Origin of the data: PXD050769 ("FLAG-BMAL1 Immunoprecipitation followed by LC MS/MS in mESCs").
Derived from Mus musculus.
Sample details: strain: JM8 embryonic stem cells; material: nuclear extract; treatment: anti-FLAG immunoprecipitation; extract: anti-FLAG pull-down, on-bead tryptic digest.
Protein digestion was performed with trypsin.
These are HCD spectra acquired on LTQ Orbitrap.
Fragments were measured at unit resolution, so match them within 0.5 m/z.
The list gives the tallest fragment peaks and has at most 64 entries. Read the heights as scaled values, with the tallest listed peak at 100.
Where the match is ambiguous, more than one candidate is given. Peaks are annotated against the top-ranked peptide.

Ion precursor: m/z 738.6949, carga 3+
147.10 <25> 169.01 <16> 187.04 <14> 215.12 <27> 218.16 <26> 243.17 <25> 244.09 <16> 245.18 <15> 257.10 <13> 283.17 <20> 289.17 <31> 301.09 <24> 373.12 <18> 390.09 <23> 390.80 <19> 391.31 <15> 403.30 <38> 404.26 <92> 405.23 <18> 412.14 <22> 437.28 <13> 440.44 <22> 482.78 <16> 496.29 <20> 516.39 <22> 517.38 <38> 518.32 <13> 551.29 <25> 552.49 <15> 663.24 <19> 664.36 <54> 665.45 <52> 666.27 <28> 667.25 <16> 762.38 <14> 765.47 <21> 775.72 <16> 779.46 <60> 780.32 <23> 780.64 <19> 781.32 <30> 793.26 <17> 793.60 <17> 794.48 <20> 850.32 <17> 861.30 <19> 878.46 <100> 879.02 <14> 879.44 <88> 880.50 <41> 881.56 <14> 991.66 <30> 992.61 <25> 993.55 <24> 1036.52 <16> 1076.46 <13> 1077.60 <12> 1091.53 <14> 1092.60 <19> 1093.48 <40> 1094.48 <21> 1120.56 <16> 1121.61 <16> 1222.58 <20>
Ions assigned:
* 147.10 = y1 +K
* 218.16 = y2 +A
* 518.32 = y5 +VNS
* 794.48 = y7 +Q[Deamidated]F
* 437.28 = b4
* 551.29 = b5 +N
* 664.36 = b6 +I
* 779.46 = b7 +N[Deamidated]
* 878.46 = b8 +V
* 991.66 = b9 +L
* 496.29 = b9(2+)
* 1120.56 = b10 +E
* 762.38 = b7-NH3
* 775.72 = b14(2+) or y14(2+)
* 780.32 = b7 M+1
Possible sequences:
* LGEHNIN[Deamidated]VLEGNEQ[Deamidated]FVNSAK - 30%
* LGEHNIN[Deamidated]VLEGN[Deamidated]EQFVNSAK - 20%
* LGEHNIN[Deamidated]VLEGNEQFVNSAK at M+1 - 10%
* LGEHN[Deamidated]IN[Deamidated]VLEGNEQFVNSAK - 5%
Neutral mass: 2213.063 Da